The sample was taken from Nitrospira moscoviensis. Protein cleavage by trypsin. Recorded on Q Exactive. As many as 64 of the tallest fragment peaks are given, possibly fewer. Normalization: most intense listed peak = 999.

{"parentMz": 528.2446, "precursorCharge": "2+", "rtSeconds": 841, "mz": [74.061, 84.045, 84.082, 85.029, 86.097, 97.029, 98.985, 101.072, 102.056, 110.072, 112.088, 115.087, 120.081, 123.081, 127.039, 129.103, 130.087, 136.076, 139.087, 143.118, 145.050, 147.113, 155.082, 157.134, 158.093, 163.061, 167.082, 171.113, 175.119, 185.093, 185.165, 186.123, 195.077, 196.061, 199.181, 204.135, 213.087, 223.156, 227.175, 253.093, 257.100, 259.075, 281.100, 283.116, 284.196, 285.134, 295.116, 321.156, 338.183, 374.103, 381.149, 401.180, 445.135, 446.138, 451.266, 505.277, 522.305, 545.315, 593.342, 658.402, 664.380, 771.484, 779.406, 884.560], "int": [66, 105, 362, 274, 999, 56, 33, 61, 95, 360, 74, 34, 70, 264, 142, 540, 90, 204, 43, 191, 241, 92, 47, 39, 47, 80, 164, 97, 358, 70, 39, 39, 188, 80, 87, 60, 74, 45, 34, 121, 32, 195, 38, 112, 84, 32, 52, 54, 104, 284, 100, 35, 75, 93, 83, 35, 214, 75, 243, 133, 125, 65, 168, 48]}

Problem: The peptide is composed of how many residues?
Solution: The peptide has 9 residues.

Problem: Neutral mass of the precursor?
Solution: The neutral mass is 1054.475 Da, from (m/z − 1.00728) × 2.

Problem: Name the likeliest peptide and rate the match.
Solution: EM(ox)DAAALYR, probability 0.99

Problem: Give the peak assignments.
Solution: 84.045 imm. E-18; 86.097 imm. L/I; 102.056 a1; 112.088 imm. R-17; 136.076 imm. Y; 158.093 y1-17; 175.119 y1; 213.087 b2-64; 259.075 b2-18; 321.156 y2-17; 338.183 y2; 374.103 b3-18; 445.135 b4-18; 451.266 y3; 505.277 y4-17; 522.305 y4; 593.342 y5; 664.380 y6; 779.406 y7

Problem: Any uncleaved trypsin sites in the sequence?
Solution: There are none.